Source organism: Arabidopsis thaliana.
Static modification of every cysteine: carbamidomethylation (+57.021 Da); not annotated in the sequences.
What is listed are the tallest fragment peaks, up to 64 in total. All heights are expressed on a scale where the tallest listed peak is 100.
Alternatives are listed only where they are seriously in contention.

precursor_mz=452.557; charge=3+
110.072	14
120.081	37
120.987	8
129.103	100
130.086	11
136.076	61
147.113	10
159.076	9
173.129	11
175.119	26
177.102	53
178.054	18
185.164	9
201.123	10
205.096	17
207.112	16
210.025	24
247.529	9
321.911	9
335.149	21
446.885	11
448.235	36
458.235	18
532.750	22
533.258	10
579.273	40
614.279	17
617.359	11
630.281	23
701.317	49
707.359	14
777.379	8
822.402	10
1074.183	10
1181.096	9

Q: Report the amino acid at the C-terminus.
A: Arginine, symbol R.

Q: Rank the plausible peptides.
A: KYNQDKMICR, probability 99%

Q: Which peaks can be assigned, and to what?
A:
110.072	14 ?
120.081	37 ?
120.987	8 ?
129.103	100 ?
130.086	11 ?
136.076	61 immonium Y
147.113	10 ?
159.076	9 ?
173.129	11 ?
175.119	26 y1
177.102	53 ?
178.054	18 ?
185.164	9 ?
201.123	10 ?
205.096	17 ?
207.112	16 ?
210.025	24 ?
247.529	9 ?
321.911	9 ?
335.149	21 y2
446.885	11 precursor-NH3^3
448.235	36 y3
458.235	18 ?
532.750	22 y8^2
533.258	10 int(KMIC)
579.273	40 y4
614.279	17 y9^2
617.359	11 ?
630.281	23 ?
701.317	49 ?
707.359	14 y5
777.379	8 b6
822.402	10 y6
1074.183	10 ?
1181.096	9 ?

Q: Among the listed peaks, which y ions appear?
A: y1, y2, y3, y4, y5, y6, y8 and y9.

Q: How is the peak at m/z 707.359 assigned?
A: At m/z 707.359: y5, corresponding to the last 5 residues (KMICR), charge 1+.

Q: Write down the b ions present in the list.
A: b6.